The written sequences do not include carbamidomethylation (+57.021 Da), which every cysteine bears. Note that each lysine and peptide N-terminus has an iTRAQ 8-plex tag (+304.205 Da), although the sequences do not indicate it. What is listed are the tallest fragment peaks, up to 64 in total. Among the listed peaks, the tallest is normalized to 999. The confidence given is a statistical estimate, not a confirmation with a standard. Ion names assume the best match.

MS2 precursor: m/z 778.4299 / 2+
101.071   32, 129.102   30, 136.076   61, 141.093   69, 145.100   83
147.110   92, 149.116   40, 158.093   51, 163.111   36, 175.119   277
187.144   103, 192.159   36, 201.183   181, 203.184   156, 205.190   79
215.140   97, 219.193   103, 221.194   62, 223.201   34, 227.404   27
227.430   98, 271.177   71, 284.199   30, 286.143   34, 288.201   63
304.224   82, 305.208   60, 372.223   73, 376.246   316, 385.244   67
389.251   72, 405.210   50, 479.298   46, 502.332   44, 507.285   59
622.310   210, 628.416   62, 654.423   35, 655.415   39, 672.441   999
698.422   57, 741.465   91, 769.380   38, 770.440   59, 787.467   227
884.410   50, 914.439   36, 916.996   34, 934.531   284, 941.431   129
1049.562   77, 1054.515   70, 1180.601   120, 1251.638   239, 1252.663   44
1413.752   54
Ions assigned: 158.093 y(1)-NH3; 175.119 y(1); 187.144 int(LT-CO); 215.140 int(LT); 271.177 y(2)-NH3; 288.201 y(2); 372.223 y(3)-NH3; 376.246 b(1); 385.244 int(GILT); 389.251 y(3); 479.298 a(2); 502.332 y(4); 507.285 b(2); 622.310 b(3); 654.423 y(6)-H2O; 655.415 y(6)-NH3; 672.441 y(6); 769.380 b(4); 770.440 y(7)-NH3; 787.467 y(7); 884.410 b(5); 934.531 y(8); 941.431 b(6); 1049.562 y(9); 1054.515 b(7); 1180.601 y(10); 1251.638 b(9)-NH3
Leading candidate: AMDFN(+0.98)GILTIR
Posterior probability: 0.99
Alternatives: none found
Molecular formula: C62[13C]7H114N17[15N]O20S | Calculated mass: 1554.8383 Da | Intensity explained: 68% | Bond coverage: 10 of 10 | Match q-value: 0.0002 | Observed mass: 1554.845 Da

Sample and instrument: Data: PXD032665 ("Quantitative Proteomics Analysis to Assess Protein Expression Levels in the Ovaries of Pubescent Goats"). The sample material stems from Capra hircus. Recorded for this sample: strain: Anhui white goat; material: ovary; itraq mix: prepubertal and pubertal ovaries. Enzyme: trypsin. Data were collected on Q Exactive HF.